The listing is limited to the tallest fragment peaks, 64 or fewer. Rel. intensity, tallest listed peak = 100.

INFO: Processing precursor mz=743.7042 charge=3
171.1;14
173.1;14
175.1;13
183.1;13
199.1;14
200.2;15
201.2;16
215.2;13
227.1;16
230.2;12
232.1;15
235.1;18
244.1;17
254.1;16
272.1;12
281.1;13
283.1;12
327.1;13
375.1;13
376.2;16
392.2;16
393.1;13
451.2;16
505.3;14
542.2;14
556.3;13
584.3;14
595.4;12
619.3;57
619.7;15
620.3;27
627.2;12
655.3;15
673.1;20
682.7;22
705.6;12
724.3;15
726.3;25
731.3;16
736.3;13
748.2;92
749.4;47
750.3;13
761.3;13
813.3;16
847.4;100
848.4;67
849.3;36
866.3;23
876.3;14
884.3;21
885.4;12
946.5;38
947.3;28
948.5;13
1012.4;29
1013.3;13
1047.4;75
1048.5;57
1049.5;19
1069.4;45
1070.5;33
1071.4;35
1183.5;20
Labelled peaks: [(847.4, "y7"), (748.2, "y6"), (1047.4, "y9"), (848.4, "y7 iso1"), (619.3, "y5"), (1048.5, "y9 iso1"), (749.4, "y6 iso1"), (1069.4, "b11"), (946.5, "y8"), (1070.5, "b11 iso1"), (1012.4, "b10"), (947.3, "y8 iso1"), (726.3, "b7"), (866.3, "b9-H2O"), (884.3, "b9"), (235.1, "a2"), (376.2, "b3"), (392.2, "y3"), (813.3, "b8"), (655.3, "b6"), (232.1, "y2"), (584.3, "b5"), (505.3, "y4"), (375.1, "y3-NH3 or y6++"), (175.1, "y1"), (1013.3, "b10 iso1"), (627.2, "a6"), (885.4, "b9 iso1")]
Best match: MMLAHAASAQGITVVENIC(+57.02)GR (confident)
Mods: carbamidomethylation on C19; Elemental formula: C92H157N29O29S3; Calculated mass: 2228.0864 Da; Share of listed intensity explained: 61%; Precursor neutral mass: 2228.091 Da; Order taken from the database: M1-L3, A4-H5

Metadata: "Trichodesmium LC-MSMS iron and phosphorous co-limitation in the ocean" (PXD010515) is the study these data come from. Organism(s): Trichodesmium erythraeum IMS101. Sample conditions: strain: IMS101. Peptides were produced with trypsin as the protease. The instrument was Orbitrap Fusion. Fragment masses are of low resolution, good to about 0.5 m/z.